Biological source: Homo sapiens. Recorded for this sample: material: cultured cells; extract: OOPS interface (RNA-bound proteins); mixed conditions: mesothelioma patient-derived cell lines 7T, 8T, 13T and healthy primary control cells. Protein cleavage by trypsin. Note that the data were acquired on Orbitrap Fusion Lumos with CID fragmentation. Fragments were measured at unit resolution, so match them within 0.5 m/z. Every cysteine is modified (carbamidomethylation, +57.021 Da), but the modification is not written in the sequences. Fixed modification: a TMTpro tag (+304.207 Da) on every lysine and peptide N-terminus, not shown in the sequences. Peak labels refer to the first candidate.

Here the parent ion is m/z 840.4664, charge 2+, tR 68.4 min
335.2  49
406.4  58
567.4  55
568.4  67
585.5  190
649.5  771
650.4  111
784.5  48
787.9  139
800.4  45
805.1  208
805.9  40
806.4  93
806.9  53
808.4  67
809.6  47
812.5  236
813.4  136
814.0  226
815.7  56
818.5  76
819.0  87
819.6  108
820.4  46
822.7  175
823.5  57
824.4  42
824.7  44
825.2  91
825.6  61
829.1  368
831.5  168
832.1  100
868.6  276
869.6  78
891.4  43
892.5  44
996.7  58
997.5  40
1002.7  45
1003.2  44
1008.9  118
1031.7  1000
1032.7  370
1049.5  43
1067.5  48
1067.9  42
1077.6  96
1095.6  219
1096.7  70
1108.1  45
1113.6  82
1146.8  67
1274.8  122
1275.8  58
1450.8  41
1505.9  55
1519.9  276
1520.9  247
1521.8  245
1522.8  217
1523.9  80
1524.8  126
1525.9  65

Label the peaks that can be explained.
1031.7 y9, 649.5 b3, 1032.7 y9 isotope, 868.6 y8, 812.5 b4, 1095.6 b7, 585.5 y5, 831.5 p-H2O(2+), 813.4 b4 isotope, 1274.8 y11, 650.4 b3 isotope, 1077.6 b7-H2O, 869.6 y8 isotope, 1096.7 b7 isotope, 1146.8 y10, 568.4 y5-NH3, 406.4 b1, 996.7 b6, 567.4 y5-H2O, 1505.9 b11, 784.5 a4, 892.5 b5-NH3, 997.5 b6 isotope

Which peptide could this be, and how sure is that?
TQDYPSVPTLVR, very strong